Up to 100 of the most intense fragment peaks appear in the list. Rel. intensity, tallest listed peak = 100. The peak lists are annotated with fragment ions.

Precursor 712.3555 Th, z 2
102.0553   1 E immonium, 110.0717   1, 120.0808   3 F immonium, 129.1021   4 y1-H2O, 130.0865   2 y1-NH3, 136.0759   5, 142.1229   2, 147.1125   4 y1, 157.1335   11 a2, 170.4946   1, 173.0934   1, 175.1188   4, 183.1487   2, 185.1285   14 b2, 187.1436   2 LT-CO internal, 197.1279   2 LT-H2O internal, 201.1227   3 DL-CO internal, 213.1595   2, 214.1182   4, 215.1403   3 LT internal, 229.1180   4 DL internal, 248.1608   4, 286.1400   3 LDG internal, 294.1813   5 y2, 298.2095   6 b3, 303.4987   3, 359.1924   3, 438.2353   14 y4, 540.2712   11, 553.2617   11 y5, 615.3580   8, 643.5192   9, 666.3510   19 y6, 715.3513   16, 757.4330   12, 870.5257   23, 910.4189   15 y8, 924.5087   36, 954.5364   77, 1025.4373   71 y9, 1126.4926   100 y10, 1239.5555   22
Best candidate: ALLTDEDLDGSFK
Confidence: 90%
Mods: none; Share of listed intensity explained: 55%; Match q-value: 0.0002; Organism: Chlamydomonas reinhardtii; Order not shown by the fragments: A1-L2, E6-D7, G10-S11

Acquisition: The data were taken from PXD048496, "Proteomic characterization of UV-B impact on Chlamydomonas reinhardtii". Sample organism: Chlamydomonas reinhardtii. Proteins were proteolysed with trypsin. Note that the instrument was Q Exactive HF.